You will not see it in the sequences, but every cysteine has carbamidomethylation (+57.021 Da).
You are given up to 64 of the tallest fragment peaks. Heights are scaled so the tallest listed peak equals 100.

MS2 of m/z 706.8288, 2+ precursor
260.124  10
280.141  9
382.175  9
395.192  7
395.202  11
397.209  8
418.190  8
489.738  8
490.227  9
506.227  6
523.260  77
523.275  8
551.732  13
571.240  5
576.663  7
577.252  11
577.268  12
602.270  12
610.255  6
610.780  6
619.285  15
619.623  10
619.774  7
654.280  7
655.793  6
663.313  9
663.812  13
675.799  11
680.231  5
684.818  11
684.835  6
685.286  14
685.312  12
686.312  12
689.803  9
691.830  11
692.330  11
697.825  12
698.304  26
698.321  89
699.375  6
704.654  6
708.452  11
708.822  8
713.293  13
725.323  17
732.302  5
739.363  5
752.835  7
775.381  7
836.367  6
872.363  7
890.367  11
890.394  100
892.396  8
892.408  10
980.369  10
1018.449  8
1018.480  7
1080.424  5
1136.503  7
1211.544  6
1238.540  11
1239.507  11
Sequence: SATGTNRSDQYGR 99%
Elemental formula: C55H89N21O23; Calculated monoisotopic mass: 1411.6440 Da; Precursor error: -0.7 ppm; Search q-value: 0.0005; From protein: Protease 1 (P15636); Protein positions: 422-434; Observed mass: 1411.643 Da; Specificity: one end was not made by the enzyme
Assigned peaks: 260.124 [b(3)] | 395.202 [y(3)] | 418.190 [b(5)] | 506.227 [y(4)-17] | 523.260 [y(4)] | 577.268 [y(10)^2] | 619.285 [y(11)-17^2] | 619.774 [b(12)^2] | 663.313 [y(12)^2] | 663.812 [y(12)^2 iso1] | 697.825 [precursor-18^2] | 698.321 [precursor-17^2] | 725.323 [y(6)] | 890.394 [b(9)] | 1018.449 [b(10)] | 1136.503 [y(10)-17] | 1238.540 [b(12)]

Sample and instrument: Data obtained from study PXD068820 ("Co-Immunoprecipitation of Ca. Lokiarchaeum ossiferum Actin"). The biological source of the sample is Candidatus Lokiarchaeum ossiferum. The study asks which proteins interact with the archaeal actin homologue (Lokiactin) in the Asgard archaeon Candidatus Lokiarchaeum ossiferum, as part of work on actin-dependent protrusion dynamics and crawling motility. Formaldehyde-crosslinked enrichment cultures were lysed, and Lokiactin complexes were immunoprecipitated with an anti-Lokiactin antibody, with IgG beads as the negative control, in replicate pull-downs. Mild formaldehyde crosslinking, detergent lysis, anti-Lokiactin or IgG magnetic-bead IP; on-bead LysC/trypsin digestion, C18 StageTips; nanoLC (Aurora C18, 60 min gradient) on timsTOF HT in DDA-PASEF mode; FragPipe label-free quantification. Experimental condition: material: formaldehyde-crosslinked cell lysate; treatment: anti-Lokiactin antibody pull-down; extract: immunoprecipitation, on-bead digest. Proteolysis was carried out with trypsin. Source instrument: timsTOF HT.